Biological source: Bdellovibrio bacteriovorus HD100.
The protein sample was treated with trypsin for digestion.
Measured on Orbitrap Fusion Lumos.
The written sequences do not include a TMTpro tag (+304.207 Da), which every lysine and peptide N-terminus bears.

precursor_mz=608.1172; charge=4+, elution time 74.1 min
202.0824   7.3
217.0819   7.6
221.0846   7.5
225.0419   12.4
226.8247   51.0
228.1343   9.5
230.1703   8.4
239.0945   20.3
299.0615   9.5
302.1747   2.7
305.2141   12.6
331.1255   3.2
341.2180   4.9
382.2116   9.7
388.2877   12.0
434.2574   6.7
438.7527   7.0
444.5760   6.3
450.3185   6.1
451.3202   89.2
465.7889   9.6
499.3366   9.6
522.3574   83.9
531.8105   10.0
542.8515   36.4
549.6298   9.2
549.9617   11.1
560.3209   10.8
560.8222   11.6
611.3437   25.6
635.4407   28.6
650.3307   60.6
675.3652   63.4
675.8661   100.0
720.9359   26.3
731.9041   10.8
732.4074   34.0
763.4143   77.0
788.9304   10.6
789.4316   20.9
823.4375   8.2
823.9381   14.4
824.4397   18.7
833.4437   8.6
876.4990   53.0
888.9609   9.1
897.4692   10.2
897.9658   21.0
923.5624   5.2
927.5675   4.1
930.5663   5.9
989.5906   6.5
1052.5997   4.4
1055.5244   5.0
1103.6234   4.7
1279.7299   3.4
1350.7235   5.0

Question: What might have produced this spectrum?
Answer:
1. ESEILLNLESNKK: 99%

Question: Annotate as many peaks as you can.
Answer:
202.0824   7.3 unassigned
217.0819   7.6 unassigned
221.0846   7.5 unassigned
225.0419   12.4 unassigned
226.8247   51.0 unassigned
228.1343   9.5 unassigned
230.1703   8.4 unassigned
239.0945   20.3 unassigned
299.0615   9.5 unassigned
302.1747   2.7 unassigned
305.2141   12.6 intact tag
331.1255   3.2 int. ESN
341.2180   4.9 int. LLN
382.2116   9.7 unassigned
388.2877   12.0 unassigned
434.2574   6.7 b_1
438.7527   7.0 unassigned
444.5760   6.3 unassigned
450.3185   6.1 unassigned
451.3202   89.2 y_1
465.7889   9.6 unassigned
499.3366   9.6 y_3 2+
522.3574   83.9 unassigned
531.8105   10.0 unassigned
542.8515   36.4 y_4 2+
549.6298   9.2 unassigned
549.9617   11.1 unassigned
560.3209   10.8 unassigned
560.8222   11.6 unassigned
611.3437   25.6 unassigned
635.4407   28.6 unassigned
650.3307   60.6 b_3
675.3652   63.4 unassigned
675.8661   100.0 unassigned
720.9359   26.3 y_7 2+
731.9041   10.8 unassigned
732.4074   34.0 unassigned
763.4143   77.0 b_4
788.9304   10.6 unassigned
789.4316   20.9 unassigned
823.4375   8.2 unassigned
823.9381   14.4 unassigned
824.4397   18.7 unassigned
833.4437   8.6 unassigned
876.4990   53.0 b_5
888.9609   9.1 unassigned
897.4692   10.2 unassigned
897.9658   21.0 unassigned
923.5624   5.2 unassigned
927.5675   4.1 unassigned
930.5663   5.9 unassigned
989.5906   6.5 b_6
1052.5997   4.4 unassigned
1055.5244   5.0 unassigned
1103.6234   4.7 b_7
1279.7299   3.4 unassigned
1350.7235   5.0 unassigned

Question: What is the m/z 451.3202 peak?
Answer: m/z: 451.3202 | Ion: y_1 | Description: the last residue (K), charge 1+

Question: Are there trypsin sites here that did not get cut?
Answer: Count: 1. Location: after K12.